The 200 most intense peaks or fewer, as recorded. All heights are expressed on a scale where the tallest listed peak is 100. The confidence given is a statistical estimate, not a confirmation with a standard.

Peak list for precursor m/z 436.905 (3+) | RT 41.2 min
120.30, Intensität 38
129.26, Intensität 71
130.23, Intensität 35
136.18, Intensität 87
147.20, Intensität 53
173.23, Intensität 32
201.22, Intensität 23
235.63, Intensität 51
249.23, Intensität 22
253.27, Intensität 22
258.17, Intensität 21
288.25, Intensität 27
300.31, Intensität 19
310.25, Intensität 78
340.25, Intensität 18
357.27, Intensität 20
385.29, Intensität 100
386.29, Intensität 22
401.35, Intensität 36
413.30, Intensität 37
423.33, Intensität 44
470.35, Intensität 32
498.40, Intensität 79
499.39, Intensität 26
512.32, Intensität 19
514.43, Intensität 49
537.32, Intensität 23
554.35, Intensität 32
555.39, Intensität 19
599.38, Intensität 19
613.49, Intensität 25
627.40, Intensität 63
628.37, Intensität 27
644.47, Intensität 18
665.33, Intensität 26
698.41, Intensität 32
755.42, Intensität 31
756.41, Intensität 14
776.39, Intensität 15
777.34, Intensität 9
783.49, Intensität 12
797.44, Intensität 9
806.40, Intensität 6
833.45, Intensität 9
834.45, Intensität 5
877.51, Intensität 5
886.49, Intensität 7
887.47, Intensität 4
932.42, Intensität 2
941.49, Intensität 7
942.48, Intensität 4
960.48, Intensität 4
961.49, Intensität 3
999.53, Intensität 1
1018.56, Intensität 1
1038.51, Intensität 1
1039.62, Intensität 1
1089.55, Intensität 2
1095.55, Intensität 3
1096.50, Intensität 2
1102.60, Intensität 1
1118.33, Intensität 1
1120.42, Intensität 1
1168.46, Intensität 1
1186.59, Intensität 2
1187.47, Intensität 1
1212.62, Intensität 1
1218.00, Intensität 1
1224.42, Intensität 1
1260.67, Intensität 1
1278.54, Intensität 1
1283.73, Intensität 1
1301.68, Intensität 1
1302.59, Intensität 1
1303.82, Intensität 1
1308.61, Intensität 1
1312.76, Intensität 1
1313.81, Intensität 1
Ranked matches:
1. LRDLEQMLYK [99%]
PTMs: none | Theoretical neutral mass: 1307.6908 Da | Share of listed intensity explained: 57% | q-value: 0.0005 | Protein: Coiled-coil domain-containing protein 77 (Ccdc77, Q9CZH8) | Protein positions: 431-440 | Species: Mus musculus | Neutral mass: 1307.693 Da
Matched peaks: 147.20 (y1); 310.25 (y2); 423.33 (y3); 554.35 (y4); 1039.62 (y8); 385.29 (b3); 498.40 (b4); 627.40 (b5); 755.42 (b6); 886.49 (b7); 129.26 (y1-H2O); 537.32 (y4-NH3); 253.27 (b2-NH3); 357.27 (a3); 470.35 (a4); 599.38 (a5); 136.18 (imm Y); 386.29 (b3 isotope); 499.39 (b4 isotope); 628.37 (b5 isotope); 756.41 (b6 isotope); 887.47 (b7 isotope)

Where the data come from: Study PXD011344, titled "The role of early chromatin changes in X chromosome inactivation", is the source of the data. Sample origin: Mus musculus. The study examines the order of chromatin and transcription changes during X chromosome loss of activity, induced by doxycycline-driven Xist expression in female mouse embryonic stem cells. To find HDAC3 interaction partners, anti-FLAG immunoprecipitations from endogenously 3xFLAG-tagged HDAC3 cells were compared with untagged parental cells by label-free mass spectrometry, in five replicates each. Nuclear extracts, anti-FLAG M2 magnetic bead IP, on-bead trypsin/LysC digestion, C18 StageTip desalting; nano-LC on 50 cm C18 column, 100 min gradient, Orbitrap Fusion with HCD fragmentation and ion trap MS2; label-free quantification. Sample details: strain: TX1072 female embryonic stem cell line or derived clone; material: embryonic stem cell nuclear extract; extract: anti-FLAG immunoprecipitation, on-bead digest. Proteins were cut into peptides with trypsin. Mass spectrometer: Orbitrap Fusion. Fragmentation method: HCD. Low-resolution MS/MS; allow 0.5 m/z on fragment masses.